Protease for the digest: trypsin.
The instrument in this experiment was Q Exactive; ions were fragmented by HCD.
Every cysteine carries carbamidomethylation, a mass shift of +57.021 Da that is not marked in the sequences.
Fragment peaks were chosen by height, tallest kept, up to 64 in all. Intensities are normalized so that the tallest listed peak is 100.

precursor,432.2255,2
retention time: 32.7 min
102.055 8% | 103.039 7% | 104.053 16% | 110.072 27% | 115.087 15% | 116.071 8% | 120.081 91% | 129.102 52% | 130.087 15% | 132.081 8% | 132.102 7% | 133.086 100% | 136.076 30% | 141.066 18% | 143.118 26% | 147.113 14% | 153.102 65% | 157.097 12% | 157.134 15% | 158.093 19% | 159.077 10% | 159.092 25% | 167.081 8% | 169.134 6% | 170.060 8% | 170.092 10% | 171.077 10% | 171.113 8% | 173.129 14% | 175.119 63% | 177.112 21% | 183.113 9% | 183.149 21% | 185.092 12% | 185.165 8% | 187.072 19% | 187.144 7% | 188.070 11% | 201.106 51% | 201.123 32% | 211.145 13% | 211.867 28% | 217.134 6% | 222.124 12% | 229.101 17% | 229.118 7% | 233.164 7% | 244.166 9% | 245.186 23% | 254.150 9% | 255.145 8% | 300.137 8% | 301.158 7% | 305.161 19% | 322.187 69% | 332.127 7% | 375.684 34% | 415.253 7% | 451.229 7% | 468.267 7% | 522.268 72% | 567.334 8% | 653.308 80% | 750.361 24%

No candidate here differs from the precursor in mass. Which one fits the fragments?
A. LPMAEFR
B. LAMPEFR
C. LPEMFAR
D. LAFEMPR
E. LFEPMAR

Best fit: A
In terms of matched b and y ions, the counts are 8 for A, 5 for B, 5 for C, 3 for D and 3 for E.

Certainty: 0.99
Peak assignments:
imm F: 120.081
y5: 653.308
y4: 522.268
y2: 322.187
y1: 175.119
y6^2: 375.684
y6: 750.361
a2: 183.149
y1-NH3: 158.093
y2-NH3: 305.161
imm M: 104.053
b2: 211.145
imm E: 102.055
int. PMA: 300.137
y3: 451.229
int. MAE: 332.127